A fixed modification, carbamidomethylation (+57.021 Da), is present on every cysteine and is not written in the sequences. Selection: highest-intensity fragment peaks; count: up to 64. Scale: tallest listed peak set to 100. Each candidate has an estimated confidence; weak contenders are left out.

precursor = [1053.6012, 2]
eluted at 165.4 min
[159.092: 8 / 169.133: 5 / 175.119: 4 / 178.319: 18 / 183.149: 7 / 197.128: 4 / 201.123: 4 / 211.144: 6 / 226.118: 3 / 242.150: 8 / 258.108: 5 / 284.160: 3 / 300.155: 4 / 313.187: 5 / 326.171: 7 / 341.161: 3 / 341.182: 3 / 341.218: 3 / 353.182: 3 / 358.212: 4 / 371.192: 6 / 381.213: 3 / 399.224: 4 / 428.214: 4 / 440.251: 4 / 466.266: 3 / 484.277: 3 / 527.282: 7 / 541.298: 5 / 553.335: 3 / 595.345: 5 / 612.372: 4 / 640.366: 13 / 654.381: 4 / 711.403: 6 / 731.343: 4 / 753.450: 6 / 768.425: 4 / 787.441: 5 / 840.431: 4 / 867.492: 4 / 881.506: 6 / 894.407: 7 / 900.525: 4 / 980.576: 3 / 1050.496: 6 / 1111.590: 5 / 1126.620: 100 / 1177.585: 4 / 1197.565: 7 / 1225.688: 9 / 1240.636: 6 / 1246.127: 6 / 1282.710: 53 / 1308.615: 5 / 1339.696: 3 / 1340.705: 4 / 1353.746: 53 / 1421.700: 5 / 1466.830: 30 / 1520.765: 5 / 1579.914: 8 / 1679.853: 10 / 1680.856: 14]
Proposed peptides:
1) VGIEQLIAGVPELSQLANVR - possible, 50%
2) VGIEQLIAGVPELSQIANVR - possible, 50%
These differ only by I and L, which have the same mass.
Peak identities (first sequence):
175.119	y1
787.441	y7
900.525	y8
1126.620	y10
1225.688	y11
1282.710	y12
1353.746	y13
1466.830	y14
1579.914	y15
399.224	b4
527.282	b5
640.366	b6
753.450	b7
881.506	b9
980.576	b10
381.213	b4-H2O
612.372	a6
169.133	internal VP-CO
197.128	internal VP
201.123	internal LS
242.150	internal QL
258.108	internal EQ
300.155	internal GIE
313.187	internal QLA
326.171	internal VPE
341.218	internal IAGV
353.182	internal IEQ-H2O
371.192	internal IEQ
428.214	internal GIEQ
484.277	internal IEQL

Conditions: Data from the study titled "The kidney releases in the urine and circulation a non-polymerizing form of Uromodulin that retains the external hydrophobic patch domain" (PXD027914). Sample details: organism: Homo sapiens; method: Orbitrap Fusion Lumos, trypsin digest, EThcD. Digested with trypsin. Fragmentation | HCD.